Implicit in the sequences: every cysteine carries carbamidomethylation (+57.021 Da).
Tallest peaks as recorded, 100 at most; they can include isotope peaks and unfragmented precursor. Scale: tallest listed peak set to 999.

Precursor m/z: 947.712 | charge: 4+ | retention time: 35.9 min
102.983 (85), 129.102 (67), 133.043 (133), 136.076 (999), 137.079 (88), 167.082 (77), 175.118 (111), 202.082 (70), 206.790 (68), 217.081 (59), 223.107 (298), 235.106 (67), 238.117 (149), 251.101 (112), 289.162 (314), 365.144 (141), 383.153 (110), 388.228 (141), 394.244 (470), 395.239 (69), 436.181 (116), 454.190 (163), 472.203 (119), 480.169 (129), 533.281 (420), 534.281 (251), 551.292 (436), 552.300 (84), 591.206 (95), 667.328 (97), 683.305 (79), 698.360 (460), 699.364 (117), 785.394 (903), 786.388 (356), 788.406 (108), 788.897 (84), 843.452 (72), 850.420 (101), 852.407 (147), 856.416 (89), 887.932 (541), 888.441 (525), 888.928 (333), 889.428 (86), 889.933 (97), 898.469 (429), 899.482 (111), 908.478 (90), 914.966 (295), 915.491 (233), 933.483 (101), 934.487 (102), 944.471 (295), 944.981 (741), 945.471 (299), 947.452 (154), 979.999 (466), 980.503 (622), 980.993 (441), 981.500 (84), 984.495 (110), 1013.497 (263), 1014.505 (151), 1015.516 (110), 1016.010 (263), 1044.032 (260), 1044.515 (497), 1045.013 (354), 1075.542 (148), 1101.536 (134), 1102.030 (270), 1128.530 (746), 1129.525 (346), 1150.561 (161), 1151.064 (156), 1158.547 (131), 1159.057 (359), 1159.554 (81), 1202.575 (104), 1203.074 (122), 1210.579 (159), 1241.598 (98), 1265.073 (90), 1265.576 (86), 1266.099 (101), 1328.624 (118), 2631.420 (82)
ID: Q[Deamidated]SPSAPPAKPPSTQRAVISPDGECSIDDLSFYVNR (probable)
Mods: deamidation on Q1; Molecular formula: C163H255N45O57S; Monoisotopic mass: 3786.8159 Da; Source protein: A-kinase anchor protein 4 (AKAP4, Q5JQC9); Location: 189-223; Taxon: Homo sapiens; Measured neutral mass: 3786.819 Da
Fragment annotation: 136.076 is Y immonium, 785.394 is y6, 1128.530 is y9, 394.244 is internal-PPAK, 698.360 is y5, 551.292 is y4, 898.469 is y7, 533.281 is y4-H2O, 1129.525 is y9 isotope, 289.162 is y2, 945.471 is b10-H2O isotope, 944.471 is b10-H2O, 1013.497 is y8, 534.281 is y4-H2O isotope, 454.190 is b5-H2O, 1150.561 is b23++, 1151.064 is b23++ isotope, 1014.505 is y8 isotope, 388.228 is y3, 133.043 is C(cam) immonium, 472.203 is b5, 1328.624 is y11, 699.364 is y5 isotope, 175.118 is y1, 383.153 is b4-H2O, 1015.516 is y8 2nd isotope, 1241.598 is y10, 137.079 is Y immonium isotope, 552.300 is y4 isotope, 217.081 is b2

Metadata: Taxonomy: Homo sapiens. Fragmented by HCD.